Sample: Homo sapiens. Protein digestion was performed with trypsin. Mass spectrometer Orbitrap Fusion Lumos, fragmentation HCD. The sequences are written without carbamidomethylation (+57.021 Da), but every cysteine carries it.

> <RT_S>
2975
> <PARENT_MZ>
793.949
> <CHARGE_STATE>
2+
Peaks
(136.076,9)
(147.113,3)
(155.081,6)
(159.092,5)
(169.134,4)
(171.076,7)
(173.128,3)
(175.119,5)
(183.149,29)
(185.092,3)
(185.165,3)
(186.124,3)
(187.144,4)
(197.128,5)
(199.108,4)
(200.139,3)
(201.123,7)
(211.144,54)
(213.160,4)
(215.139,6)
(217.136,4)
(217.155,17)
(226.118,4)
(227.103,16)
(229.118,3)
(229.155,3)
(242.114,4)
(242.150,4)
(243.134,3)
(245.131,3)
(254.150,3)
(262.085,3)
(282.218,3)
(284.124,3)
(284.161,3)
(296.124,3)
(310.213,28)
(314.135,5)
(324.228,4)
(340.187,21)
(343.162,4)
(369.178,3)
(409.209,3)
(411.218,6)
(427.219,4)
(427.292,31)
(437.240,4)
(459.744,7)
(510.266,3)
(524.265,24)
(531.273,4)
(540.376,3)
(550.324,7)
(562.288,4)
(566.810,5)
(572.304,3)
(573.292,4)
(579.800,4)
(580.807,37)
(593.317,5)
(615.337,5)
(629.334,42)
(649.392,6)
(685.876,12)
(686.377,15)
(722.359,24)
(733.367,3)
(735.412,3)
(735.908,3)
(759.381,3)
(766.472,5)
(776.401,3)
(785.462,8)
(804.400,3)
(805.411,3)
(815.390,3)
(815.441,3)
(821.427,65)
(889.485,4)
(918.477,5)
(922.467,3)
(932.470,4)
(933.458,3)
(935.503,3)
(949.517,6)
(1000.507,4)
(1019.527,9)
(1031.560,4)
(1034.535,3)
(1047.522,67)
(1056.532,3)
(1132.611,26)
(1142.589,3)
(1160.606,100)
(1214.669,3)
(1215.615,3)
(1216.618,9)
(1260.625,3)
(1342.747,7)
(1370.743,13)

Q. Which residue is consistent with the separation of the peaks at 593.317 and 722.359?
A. That is a gap of 129.042, so it matches glutamate (E) (residue mass 129.043).

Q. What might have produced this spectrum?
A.
* GHRIEEVPELPLVV (99%)

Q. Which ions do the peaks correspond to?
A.
  217.155 y2
  427.292 y4
  540.376 y5
  766.472 y7
  593.317 b5
  722.359 b6
  821.427 b7
  411.218 b7^2
  918.477 b8
  459.744 b8^2
  1047.522 b9
  524.265 b9^2
  1160.606 b10
  580.807 b10^2
  629.334 b11^2
  1370.743 b12
  685.876 b12^2
  735.412 b13^2
  804.400 b7-NH3
  1142.589 b10-H2O
  1019.527 a9
  1132.611 a10
  1342.747 a12
  169.134 int. VP-CO
  183.149 int. LP-CO
  185.165 int. LV-CO
  197.128 int. VP
  199.108 int. PE-CO
  201.123 int. EV-CO
  211.144 int. LP
  213.160 int. LV
  215.139 int. IE-CO
  227.103 int. PE
  229.118 int. EV
  243.134 int. IE
  310.213 int. PLV
  324.228 int. LPL
  340.187 int. PEL
  437.240 int. PELP
  550.324 int. PELPL
  649.392 int. PELPLV
  686.377 b12^2 13C
  735.908 b13^2 13C
  805.411 b7-NH3 13C